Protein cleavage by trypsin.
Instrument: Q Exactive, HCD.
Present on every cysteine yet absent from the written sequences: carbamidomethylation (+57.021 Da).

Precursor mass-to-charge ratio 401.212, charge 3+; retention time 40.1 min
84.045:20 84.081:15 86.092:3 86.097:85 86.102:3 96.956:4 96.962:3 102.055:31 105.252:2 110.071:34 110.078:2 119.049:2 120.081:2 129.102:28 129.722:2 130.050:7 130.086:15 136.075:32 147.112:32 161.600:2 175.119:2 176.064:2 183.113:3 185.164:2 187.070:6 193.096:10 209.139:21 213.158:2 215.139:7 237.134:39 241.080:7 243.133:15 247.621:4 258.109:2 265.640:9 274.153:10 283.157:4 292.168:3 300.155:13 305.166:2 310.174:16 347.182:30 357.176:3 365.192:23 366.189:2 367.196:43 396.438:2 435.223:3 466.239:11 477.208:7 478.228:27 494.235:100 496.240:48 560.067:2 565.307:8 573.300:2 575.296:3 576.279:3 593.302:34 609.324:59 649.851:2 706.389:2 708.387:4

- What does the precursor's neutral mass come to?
  The value is 1200.614 Da, the product of (m/z − 1.00728) and 3.

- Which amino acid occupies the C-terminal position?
  It is lysine (K).

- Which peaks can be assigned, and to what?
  {"147.11": "y_1 +K", "310.17": "y_2 +Y", "367.20": "y_3 +G", "496.24": "y_4 +E", "609.32": "y_5 +L", "305.17": "y_5^2", "708.39": "y_6 +V", "237.13": "b_2 +HV", "365.19": "b_3 +Q", "494.24": "b_4 +E", "247.62": "b_4^2", "593.30": "b_5 +V", "706.39": "b_6 +L", "129.10": "y_1-18", "130.09": "y_1-17", "478.23": "y_4-18", "347.18": "b_3-18", "477.21": "b_4-17", "575.30": "b_5-18", "576.28": "b_5-17", "209.14": "a_2", "466.24": "a_4", "565.31": "a_5", "185.16": "int(VL-28)", "187.07": "int(EG)", "213.16": "int(VL)", "215.14": "int(LE-28)", "243.13": "int(LE)", "258.11": "int(QE)", "300.16": "int(LEG)", "357.18": "int(VQE)", "84.05": "imm E-18", "84.08": "imm K-17", "86.10": "imm L/I", "102.06": "imm E", "110.07": "imm H", "136.08": "imm Y"}

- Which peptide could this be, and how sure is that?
  HVQEVLEGYK
Confidence in the match: 99%

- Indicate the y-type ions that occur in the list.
  y1, y2, y3, y4, y5 and y6.

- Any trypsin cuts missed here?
  None were missed.

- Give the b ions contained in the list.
  b2, b3, b4, b5 and b6.

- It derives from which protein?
  Keratin, type II cuticular Hb3 (KRT83, P78385), residues 187 to 196 (other genes whose proteins hold it: 4).